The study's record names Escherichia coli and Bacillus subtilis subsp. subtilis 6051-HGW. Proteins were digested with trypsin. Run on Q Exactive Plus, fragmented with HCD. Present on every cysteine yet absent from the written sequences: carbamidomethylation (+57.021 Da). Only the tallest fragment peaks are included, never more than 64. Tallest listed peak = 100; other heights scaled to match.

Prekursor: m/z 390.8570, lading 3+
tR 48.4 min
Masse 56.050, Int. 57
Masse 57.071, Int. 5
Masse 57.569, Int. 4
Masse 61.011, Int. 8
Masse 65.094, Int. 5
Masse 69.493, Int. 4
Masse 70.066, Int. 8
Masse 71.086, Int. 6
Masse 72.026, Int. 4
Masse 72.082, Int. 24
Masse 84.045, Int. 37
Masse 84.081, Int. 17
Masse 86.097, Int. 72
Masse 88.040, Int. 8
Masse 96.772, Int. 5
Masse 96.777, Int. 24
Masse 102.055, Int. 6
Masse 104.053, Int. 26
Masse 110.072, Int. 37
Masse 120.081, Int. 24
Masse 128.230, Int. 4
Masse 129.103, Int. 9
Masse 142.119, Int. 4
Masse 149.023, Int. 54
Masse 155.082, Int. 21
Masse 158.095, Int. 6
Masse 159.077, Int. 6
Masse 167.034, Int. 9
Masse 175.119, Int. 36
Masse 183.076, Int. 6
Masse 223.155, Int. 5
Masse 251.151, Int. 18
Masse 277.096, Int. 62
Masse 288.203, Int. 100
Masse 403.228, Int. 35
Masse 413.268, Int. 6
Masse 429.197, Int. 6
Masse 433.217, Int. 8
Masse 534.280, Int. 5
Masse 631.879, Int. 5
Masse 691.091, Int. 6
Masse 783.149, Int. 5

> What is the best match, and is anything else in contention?
EALHEGMDLR (99%)

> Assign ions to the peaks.
imm(E-H2O) at 84.05; imm(L/I) at 86.10; imm(D) at 88.04; a1 at 102.06; imm(M) at 104.05; imm(H) at 110.07; y1-NH3 at 158.10; y1 at 175.12; b2-H2O at 183.08; internal LH-CO at 223.16; internal LH at 251.15; y2 at 288.20; y3 at 403.23; y7++ at 429.20; b4-H2O at 433.22; y4 at 534.28

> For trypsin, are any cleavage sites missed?
None were missed.